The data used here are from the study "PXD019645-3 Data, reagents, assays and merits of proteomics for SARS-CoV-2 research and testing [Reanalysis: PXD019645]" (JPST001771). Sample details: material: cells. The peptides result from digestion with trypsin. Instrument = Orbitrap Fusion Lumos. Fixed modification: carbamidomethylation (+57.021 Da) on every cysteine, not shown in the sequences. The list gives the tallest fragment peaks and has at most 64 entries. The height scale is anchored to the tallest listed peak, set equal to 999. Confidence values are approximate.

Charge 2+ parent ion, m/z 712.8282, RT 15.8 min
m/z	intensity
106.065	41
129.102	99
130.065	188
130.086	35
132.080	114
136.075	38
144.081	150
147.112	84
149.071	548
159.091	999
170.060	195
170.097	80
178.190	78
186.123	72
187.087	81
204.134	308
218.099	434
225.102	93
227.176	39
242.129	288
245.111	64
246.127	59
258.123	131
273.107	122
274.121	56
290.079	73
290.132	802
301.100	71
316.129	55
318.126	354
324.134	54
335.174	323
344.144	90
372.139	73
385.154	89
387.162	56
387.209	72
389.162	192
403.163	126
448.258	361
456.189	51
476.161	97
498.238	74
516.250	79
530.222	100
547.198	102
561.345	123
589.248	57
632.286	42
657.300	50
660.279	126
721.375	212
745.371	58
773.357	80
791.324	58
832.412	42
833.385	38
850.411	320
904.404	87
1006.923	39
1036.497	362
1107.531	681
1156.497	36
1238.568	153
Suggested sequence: WMAWECILMGK
Chance of being right: 99%
Calculated monoisotopic mass: 1423.6451 Da; Error: -2.3 ppm; Share of listed intensity explained: 63%; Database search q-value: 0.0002; Precursor neutral mass: 1423.642 Da
Fragment assignments:
106.065	41	n/a
129.102	99	y1-18
130.065	188	n/a
130.086	35	y1-17
132.080	114	n/a
136.075	38	n/a
144.081	150	n/a
147.112	84	y1
149.071	548	n/a
159.091	999	imm. W
170.060	195	n/a
170.097	80	n/a
178.190	78	n/a
186.123	72	y2-18
187.087	81	n/a
204.134	308	y2
218.099	434	n/a
225.102	93	n/a
227.176	39	internal IL
242.129	288	n/a
245.111	64	n/a
246.127	59	internal CI-28
258.123	131	internal AW
273.107	122	n/a
274.121	56	internal CI
290.079	73	internal EC
290.132	802	a2
301.100	71	n/a
316.129	55	internal WE
318.126	354	b2
324.134	54	n/a
335.174	323	y3
344.144	90	n/a
372.139	73	n/a
385.154	89	internal ECI-18
387.162	56	internal AWE
387.209	72	n/a
389.162	192	b3
403.163	126	internal ECI
448.258	361	y4
456.189	51	n/a
476.161	97	internal WEC
498.238	74	n/a
516.250	79	internal ECIL
530.222	100	n/a
547.198	102	internal AWEC
561.345	123	y5
589.248	57	n/a
632.286	42	n/a
657.300	50	n/a
660.279	126	n/a
721.375	212	y6
745.371	58	n/a
773.357	80	n/a
791.324	58	n/a
832.412	42	n/a
833.385	38	y7-17
850.411	320	y7
904.404	87	n/a
1006.923	39	n/a
1036.497	362	y8
1107.531	681	y9
1156.497	36	n/a
1238.568	153	y10